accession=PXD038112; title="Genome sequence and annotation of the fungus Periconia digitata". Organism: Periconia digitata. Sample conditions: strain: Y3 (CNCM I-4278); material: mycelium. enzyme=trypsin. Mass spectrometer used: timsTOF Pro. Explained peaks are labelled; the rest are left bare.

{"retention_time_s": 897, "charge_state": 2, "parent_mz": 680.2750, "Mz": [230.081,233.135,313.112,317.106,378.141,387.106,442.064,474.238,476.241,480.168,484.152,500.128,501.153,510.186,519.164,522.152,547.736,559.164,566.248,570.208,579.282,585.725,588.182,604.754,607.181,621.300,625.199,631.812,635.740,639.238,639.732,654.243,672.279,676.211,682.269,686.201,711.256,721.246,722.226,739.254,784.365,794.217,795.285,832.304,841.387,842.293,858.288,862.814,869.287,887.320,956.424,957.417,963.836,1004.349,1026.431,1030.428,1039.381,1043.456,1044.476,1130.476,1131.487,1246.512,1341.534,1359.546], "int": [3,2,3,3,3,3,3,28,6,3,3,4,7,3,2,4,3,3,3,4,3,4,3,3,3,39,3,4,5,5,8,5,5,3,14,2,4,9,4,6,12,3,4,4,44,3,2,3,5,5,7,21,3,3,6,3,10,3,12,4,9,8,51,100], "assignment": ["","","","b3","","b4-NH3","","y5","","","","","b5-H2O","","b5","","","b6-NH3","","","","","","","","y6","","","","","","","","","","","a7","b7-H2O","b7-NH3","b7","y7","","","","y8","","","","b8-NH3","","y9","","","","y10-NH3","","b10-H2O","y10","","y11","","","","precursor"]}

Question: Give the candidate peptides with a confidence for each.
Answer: NDSSDGYFGNAGR [very high]

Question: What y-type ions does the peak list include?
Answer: y5, y6, y7, y8, y9, y10 and y11.